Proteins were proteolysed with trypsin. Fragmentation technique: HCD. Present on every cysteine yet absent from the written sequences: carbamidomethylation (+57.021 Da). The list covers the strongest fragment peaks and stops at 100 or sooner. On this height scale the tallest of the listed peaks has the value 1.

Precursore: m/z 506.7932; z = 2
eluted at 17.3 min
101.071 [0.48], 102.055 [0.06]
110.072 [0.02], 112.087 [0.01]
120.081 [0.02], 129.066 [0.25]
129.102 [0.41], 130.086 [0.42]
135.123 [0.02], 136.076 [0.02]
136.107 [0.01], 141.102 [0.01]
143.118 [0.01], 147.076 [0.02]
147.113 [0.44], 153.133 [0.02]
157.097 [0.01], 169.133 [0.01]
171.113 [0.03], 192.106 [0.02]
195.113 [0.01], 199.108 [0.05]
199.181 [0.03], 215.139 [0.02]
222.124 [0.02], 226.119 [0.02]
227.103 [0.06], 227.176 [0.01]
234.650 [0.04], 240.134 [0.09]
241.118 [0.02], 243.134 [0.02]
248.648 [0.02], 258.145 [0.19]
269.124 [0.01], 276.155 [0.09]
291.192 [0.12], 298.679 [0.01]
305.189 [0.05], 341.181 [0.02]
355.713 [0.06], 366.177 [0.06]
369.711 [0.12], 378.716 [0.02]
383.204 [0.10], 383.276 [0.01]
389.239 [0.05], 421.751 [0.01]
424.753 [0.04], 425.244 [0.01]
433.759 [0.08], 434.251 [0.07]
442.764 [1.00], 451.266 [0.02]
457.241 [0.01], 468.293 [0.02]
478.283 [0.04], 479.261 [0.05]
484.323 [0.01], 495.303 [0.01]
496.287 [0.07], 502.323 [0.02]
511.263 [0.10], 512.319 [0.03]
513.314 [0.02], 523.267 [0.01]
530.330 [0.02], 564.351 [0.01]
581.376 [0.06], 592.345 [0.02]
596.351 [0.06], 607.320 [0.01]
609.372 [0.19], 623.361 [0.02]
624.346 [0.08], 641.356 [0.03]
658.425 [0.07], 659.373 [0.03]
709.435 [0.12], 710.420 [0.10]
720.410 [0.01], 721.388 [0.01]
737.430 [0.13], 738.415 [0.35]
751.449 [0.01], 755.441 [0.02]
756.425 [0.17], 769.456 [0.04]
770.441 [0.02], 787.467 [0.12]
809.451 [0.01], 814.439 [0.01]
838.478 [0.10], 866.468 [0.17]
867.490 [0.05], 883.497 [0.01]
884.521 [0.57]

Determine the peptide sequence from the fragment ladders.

A precursor at m/z 506.7932 with charge 2+ means a neutral mass of 1011.572 Da.

y ladder, read from the C-terminal end, beginning with water plus a proton (19.018):
y1 147.113: +128.095 = K
y2 276.155: +129.042 = E
y3 389.239: +113.084 = L/I
y4 502.323: +113.084 = L/I
y5 658.425: +156.102 = R
y6 787.467: +129.042 = E
y7 884.521: +97.054 = P
From the last y ion to the intact peptide (MH+): 128.06 = a gap consistent with Q, or A + G

b series read N-terminus first; origin at a proton (1.007):
b(n) 129.066: +128.059 = a gap consistent with Q, or A + G
b(n) 226.119: +97.053 = P
b(n) 511.263: +285.144 = a gap consistent with E + R, or V + W
b(n) 624.346: +113.083 = L/I
b(n) 737.430: +113.084 = L/I
b(n) 866.468: +129.038 = E
Between the last b ion and the whole peptide (MH+ - H2O): 128.10 = K

Combined: [gap 128.059]PERLLEK. These steps give only the mass of each gap. I and L are not distinguished.

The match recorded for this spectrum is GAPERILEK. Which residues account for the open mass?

128.059: GA, 128.059 by calculation
Peptide mass: 1011.571 Da (calculated).

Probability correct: 99%
Explained peaks:
ion	m/z
y(1)+	147.113
y(2)+	276.155
y(3)+	389.239
y(4)+	502.323
y(5)+	658.425
y(6)+	787.467
y(7)+	884.521
y(7)++	442.764
y(8)++	478.283
b(2)+	129.066
b(3)+	226.119
b(5)+	511.263
b(6)+	624.346
b(7)+	737.430
b(8)+	866.468
y(1)-H2O+	129.102
y(1)-NH3+	130.086
y(2)-H2O+	258.145
y(6)-H2O+	769.456
y(6)-NH3+	770.441
y(7)-NH3+	867.490
y(7)-H2O++	433.759
y(7)-NH3++	434.251
b(6)-NH3+	607.320
b(7)-NH3+	720.410
a(2)+	101.071
a(6)+	596.351
a(7)+	709.435
a(8)+	838.478
int(PE-CO)	199.108
int(IL-CO)	199.181
int(LE-CO)	215.139
int(PE)	227.103
int(IL)	227.176
int(LE)	243.134
int(PER)	383.204
int(RIL)	383.276
int(PERI)	496.287
int(ERIL)	512.319
int(PERIL)	609.372
int(PERILE)	738.415
imm(E)	102.055
imm(R-NH3)	112.087